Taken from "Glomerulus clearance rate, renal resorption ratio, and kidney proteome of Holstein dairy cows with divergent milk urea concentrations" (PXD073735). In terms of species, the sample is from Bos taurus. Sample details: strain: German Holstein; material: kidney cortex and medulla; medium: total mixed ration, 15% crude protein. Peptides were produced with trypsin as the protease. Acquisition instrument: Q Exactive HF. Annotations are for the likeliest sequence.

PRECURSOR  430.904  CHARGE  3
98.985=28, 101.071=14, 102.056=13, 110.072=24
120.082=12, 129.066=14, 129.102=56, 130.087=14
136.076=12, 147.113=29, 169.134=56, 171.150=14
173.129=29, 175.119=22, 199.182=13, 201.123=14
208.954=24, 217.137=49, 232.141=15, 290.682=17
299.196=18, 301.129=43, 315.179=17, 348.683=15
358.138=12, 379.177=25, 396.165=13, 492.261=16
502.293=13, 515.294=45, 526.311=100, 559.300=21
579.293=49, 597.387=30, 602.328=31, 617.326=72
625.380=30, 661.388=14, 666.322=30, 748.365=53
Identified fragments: y1 +R at 175.119, y2 +G at 232.141, y3 +M(+15.99) at 379.177, y4 +I at 492.261, y5 +S at 579.293, y6 +S at 666.322, b5 at 526.311, b6 +V at 625.380, y3-CH4SO at 315.179, y5-CH4SO at 515.294, y6-CH4SO at 602.328, y7-NH3 at 748.365, a6 at 597.387
Peptide: GRVVNVSSIM(+15.99)GR
Confidence in the match: near certain
Lower-ranked matches: none close
PTMs: oxidation on M10; Monoisotopic mass: 1289.6874 Da; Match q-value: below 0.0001; Protein: Retinol dehydrogenase 16 (all-trans) (RDH16, A0A3Q1N166); Organism: Bos taurus; Measured neutral mass: 1289.690 Da